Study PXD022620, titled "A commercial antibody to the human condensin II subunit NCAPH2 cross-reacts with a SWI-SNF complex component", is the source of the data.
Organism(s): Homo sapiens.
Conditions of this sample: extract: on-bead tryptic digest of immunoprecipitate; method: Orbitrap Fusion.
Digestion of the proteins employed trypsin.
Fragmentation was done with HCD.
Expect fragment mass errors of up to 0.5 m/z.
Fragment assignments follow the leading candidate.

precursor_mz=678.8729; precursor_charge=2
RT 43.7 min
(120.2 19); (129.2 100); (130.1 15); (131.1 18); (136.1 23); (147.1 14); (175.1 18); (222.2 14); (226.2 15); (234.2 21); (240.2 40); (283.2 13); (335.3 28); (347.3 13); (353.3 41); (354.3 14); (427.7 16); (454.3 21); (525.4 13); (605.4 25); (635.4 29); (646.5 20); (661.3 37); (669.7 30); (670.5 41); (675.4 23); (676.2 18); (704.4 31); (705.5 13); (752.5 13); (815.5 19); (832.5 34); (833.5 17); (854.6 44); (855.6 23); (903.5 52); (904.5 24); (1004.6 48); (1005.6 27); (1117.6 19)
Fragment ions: 147.1 y1 | 234.2 y2 | 347.3 y3 | 605.4 y5 | 704.4 y6 | 832.5 y7 | 903.5 y8 | 1004.6 y9 | 1117.6 y10 | 240.2 b2 | 353.3 b3 | 454.3 b4 | 525.4 b5 | 752.5 b7 | 129.2 y1-H2O | 815.5 y7-NH3 | 222.2 b2-H2O | 335.3 b3-H2O | 635.4 b6-H2O | 669.7 precursor-H2O^2 | 705.5 y6 M+1 | 833.5 y7 M+1 | 904.5 y8 M+1 | 1005.6 y9 M+1
Top hit: (-17.03)-QKLTAQVEELSK, probability 0.99
PTMs: cyclisation to pyroglutamate on the N-terminus; Molecular formula: C59H101N15O21; Precursor mass error: +1.2 ppm; Organism: Homo sapiens; Observed mass: 1355.731 Da